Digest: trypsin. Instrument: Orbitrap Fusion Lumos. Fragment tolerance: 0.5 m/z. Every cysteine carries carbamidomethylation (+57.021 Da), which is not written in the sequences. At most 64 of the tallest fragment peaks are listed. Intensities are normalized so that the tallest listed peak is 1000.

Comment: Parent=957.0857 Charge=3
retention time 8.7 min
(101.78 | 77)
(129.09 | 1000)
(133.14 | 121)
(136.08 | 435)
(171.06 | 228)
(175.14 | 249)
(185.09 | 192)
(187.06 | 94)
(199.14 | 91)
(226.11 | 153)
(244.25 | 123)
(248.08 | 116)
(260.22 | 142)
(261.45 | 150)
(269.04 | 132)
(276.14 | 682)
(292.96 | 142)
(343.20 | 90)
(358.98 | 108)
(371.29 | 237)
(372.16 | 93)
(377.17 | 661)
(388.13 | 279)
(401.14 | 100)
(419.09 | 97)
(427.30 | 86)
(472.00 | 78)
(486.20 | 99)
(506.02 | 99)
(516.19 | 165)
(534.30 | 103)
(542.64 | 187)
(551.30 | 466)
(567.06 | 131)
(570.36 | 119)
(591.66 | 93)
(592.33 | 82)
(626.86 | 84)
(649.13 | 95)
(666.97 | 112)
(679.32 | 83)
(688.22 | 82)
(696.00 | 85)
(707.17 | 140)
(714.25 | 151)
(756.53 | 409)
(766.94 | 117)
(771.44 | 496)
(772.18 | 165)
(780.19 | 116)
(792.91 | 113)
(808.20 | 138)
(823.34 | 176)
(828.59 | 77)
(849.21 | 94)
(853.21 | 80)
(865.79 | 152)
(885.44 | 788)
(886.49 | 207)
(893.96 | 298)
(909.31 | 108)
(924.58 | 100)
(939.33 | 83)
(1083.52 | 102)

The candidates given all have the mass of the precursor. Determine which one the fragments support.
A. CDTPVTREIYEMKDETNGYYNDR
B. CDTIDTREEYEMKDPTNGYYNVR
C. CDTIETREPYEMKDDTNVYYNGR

Select B (CDTIDTREEYEMKDPTNGYYNVR). b and y ions with a match: 5 for A, 13 for B and 6 for C.

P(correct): 99%
Assigned peaks: a1 = 133.14; imm(Y) = 136.08; y1 = 175.14; a2 = 248.08; b2 or y4 2+ = 276.14; b3 = 377.17; y3 = 388.13; y4-NH3 = 534.30; y4 = 551.30; y5 = 714.25; y6 = 771.44; y7 = 885.44; y7 isotope = 886.49; b14 2+ = 893.96; y9 = 1083.52